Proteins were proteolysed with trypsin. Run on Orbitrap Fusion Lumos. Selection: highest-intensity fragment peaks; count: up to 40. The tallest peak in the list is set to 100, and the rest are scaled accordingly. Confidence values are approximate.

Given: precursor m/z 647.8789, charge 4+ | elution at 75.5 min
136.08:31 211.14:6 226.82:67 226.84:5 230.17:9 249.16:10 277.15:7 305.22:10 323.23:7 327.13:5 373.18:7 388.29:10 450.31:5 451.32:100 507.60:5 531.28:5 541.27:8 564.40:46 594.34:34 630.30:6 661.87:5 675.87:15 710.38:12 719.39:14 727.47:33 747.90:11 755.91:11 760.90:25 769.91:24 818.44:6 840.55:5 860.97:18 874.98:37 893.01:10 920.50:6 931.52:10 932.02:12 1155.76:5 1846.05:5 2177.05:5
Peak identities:
451.32  y1
564.40  y2
727.47  y3
840.55  y4
373.18  b3
541.27  b5
594.34  b8 2+
675.87  b9 2+
719.39  b10 2+
769.91  b11 2+
818.44  b12 2+
874.98  b13 2+
931.52  b14 2+
710.38  b10-H2O 2+
760.90  b11-H2O 2+
211.14  int. PL
249.16  int. LY-CO
277.15  int. LY
136.08  imm Y
305.22  intact tag
932.02  b14 2+ 13C
Suggested sequence: TRDPAVDK(+304.21)YSTPLLYLK(+304.21) 0.99
Monoisotopic mass: 2587.4871 Da
Precursor error: -0.2 ppm
Intensity explained: 69%
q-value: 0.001
Stretches of unproven order: T1-D3, P4-A5, V6-K8